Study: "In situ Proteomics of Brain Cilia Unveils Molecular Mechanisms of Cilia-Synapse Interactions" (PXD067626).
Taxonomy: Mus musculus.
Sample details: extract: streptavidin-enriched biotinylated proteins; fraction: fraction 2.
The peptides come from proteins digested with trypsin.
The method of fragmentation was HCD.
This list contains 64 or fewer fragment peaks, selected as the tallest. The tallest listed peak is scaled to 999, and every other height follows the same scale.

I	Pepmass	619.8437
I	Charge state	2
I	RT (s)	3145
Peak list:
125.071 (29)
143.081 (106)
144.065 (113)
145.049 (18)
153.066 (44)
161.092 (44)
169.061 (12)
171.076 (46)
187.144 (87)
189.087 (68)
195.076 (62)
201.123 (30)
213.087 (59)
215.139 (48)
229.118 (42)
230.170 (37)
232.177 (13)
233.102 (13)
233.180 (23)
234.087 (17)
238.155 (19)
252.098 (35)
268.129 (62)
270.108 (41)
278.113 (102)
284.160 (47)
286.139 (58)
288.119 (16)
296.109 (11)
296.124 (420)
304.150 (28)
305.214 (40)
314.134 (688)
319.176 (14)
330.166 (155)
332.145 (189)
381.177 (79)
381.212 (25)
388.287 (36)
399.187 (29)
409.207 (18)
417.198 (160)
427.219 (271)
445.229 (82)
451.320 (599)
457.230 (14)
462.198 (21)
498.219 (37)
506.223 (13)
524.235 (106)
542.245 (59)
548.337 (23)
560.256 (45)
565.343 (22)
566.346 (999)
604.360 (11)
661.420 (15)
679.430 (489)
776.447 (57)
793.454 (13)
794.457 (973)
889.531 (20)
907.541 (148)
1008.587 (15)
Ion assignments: 144.065 b1, 161.092 ST-CO internal, 171.076 ST-H2O internal, 187.144 TL-CO internal, 189.087 ST internal, 201.123 LD-CO internal, 213.087 b2-H2O, 215.139 TL internal, 229.118 LD internal, 304.150 a3, 305.214 cleaved tag, 314.134 b3-H2O, 330.166 TLD internal, 332.145 b3, 417.198 STLD internal, 427.219 b4-H2O, 445.229 b4, 451.320 y1, 457.230 LDLD internal, 542.245 b5-H2O, 548.337 y2-H2O, 560.256 b5, 566.346 y2, 661.420 y3-H2O, 679.430 y3, 776.447 y4-H2O, 794.457 y4, 889.531 y5-H2O, 907.541 y5, 1008.587 y6
Candidate: (+42.01)-TSTLDLDK(+304.21)
Assignment confidence: confident
Mods: acetylation on the N-terminus and a TMTpro tag on K8
Share of listed intensity explained: 78%
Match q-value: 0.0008
From protein: RAS guanyl-releasing protein 2 (Rasgrp2, Q9QUG9)
Species: Mus musculus